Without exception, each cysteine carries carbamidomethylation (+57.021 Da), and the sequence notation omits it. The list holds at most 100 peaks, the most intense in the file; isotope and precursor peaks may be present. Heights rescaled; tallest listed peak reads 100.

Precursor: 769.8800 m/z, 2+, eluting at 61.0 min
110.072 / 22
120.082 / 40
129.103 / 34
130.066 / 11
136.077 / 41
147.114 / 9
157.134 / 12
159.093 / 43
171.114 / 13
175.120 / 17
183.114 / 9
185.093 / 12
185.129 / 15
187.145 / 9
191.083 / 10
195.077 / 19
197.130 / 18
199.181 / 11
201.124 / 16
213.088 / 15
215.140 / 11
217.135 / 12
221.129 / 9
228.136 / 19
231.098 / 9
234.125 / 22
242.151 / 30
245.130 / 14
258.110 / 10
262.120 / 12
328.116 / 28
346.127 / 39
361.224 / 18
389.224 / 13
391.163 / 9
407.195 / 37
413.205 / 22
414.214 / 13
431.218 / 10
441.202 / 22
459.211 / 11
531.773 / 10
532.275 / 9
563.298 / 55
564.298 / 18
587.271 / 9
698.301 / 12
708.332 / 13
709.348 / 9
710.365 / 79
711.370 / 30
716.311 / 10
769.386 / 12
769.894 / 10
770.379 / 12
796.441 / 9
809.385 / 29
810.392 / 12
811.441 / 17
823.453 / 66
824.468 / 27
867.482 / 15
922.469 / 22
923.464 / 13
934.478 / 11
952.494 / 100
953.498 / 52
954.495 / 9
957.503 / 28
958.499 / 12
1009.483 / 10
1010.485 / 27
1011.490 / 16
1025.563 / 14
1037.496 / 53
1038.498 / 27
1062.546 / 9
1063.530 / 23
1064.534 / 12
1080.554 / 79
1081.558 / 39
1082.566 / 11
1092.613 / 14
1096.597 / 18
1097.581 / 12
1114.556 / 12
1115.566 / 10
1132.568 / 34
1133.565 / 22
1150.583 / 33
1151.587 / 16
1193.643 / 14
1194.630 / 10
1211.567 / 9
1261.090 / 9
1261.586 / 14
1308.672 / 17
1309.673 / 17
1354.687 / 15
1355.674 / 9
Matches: {"ETDLQELFRPFGS": "99%"}
Modifications: none
Formula: C69H103N17O23
Mass error: +2.7 ppm
Source protein: Eukaryotic translation initiation factor 3 subunit G (EIF3G, O75821)
Neutral mass: 1537.745 Da
Order not shown by the fragments: E1-T2, P10-S13
Peak identities: imm. F = 120.082, b2-H2O = 213.088, int(PF-CO) = 217.135, b2 = 231.098, int(LQ) = 242.151, int(PF) = 245.130, int(QE) = 258.110, b3-H2O = 328.116, b3 = 346.127, y4 = 407.195, a4 = 431.218, b4-H2O = 441.202, b4 = 459.211, y9-H2O²⁺ = 531.773, y9-H2O²⁺ iso1 = 532.275, y5 = 563.298, y5 iso1 = 564.298, b5 = 587.271, b6-H2O = 698.301, y6 = 710.365, y6 iso1 = 711.370, b6 = 716.311, y7 = 823.453, y8-H2O = 934.478, y8 = 952.494, y8 iso1 = 953.498, y8 iso2 = 954.495, y9-H2O = 1062.546, y9-NH3 = 1063.530, y9-NH3 iso1 = 1064.534, y9 = 1080.554, y9 iso1 = 1081.558, y9 iso2 = 1082.566, b9-H2O = 1114.556, b9-H2O iso1 = 1115.566, b9 = 1132.568, b9 iso1 = 1133.565, y10 = 1193.643, y11 = 1308.672, y11 iso1 = 1309.673

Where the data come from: Origin (species): Homo sapiens. The technique used to fragment the peptides was HCD.